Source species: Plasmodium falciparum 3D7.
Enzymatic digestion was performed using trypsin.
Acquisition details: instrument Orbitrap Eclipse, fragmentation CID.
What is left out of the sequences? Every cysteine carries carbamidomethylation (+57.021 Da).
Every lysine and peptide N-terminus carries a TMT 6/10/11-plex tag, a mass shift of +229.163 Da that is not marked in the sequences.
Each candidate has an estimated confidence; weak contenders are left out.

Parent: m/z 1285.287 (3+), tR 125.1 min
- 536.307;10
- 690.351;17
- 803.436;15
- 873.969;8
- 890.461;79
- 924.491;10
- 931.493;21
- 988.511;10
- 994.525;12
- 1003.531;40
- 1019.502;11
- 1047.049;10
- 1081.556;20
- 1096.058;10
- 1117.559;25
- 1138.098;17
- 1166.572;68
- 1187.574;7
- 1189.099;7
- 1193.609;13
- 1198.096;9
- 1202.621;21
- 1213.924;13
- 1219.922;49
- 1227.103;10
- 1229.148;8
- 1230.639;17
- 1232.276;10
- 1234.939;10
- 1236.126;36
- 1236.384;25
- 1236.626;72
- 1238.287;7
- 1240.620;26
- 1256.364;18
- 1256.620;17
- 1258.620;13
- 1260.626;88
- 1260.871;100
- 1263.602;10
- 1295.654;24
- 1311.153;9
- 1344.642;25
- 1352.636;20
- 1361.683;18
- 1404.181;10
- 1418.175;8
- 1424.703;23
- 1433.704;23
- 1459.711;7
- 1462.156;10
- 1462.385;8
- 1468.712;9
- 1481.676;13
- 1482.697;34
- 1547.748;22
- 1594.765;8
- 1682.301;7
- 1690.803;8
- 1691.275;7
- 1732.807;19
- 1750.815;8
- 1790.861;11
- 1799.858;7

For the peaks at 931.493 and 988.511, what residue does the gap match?
A difference of 57.018 is observed; it matches glycine (G), residue mass 57.021.

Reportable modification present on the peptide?
Yes. What should be reported: phosphorylation on S16.

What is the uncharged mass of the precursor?
Using (m/z − 1.00728) × 3, the mass is 3852.839 Da.

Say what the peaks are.
* 536.307 = y2
* 890.461 = y5
* 1019.502 = y6
* 1166.572 = y7
* 1352.636 = y9
* 1481.676 = y10
* 1594.765 = y11
* 690.351 = b4
* 803.436 = b5
* 931.493 = b6
* 988.511 = b7
* 1117.559 = b8
* 1230.639 = b9
* 1361.683 = b10
* 1547.748 = b12
* 1003.531 = b14(2+)
* 1047.049 = b15(2+)
* 1344.642 = b20(2+)
* 1418.175 = b21(2+)
* 1482.697 = b22(2+)
* 1750.815 = y13-H3PO4
* 1198.096 = y17-H3PO4(2+)
* 994.525 = b14-H2O(2+)
* 1081.556 = b16-H3PO4(2+)
* 1138.098 = b17-H3PO4(2+)
* 1202.621 = b18-H3PO4(2+)
* 1295.654 = b20-H3PO4(2+)
* 1433.704 = b22-H3PO4(2+)
* 1690.803 = b26-H3PO4(2+)

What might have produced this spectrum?
ETTEIQGEIMGETKSS[+79.9663]IEADFEPQECK
Chance of being right: 90%
Alternatives: ETTEIQGEIMGETKS[+79.9663]SIEADFEPQECK (5%)
Same sequence; the site is what is uncertain.

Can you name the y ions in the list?
y2, y5, y6, y7, y9, y10 and y11.

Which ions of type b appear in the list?
b4, b5, b6, b7, b8, b9, b10, b12, b14, b15, b20, b21 and b22.

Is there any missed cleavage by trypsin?
Missed sites: 1, after K14.